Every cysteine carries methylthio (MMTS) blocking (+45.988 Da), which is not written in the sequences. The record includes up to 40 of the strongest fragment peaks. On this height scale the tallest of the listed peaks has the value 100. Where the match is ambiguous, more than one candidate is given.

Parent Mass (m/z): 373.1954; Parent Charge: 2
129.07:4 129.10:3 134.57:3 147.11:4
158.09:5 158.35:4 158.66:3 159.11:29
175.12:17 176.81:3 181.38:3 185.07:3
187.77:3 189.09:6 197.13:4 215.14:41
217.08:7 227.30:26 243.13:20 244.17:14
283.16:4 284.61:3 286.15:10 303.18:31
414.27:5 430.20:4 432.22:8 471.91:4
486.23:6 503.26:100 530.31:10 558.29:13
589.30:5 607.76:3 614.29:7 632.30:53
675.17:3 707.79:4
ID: LEAGEAR
Confidence: probable
Mods: none
Calculated mass: 744.3766 Da
Precursor mass error: -0.5 ppm
Matched intensity: 55%
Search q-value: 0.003
Peak assignments: 175.12 y_1, 432.22 y_4, 503.26 y_5, 632.30 y_6, 243.13 b_2, 158.09 y_1-NH3, 486.23 y_5-NH3, 614.29 y_6-H2O, 215.14 a_2, 129.07 internal AG

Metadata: Sample: Arabidopsis thaliana. Sample details: strain: Col-0; material: seedlings, 7-day-old; extract: streptavidin pull-down of biotinylated proteins, on-bead trypsin digest. Peptides were generated by digestion with trypsin. The instrument in this experiment was Orbitrap Exploris 480; ions were fragmented by HCD.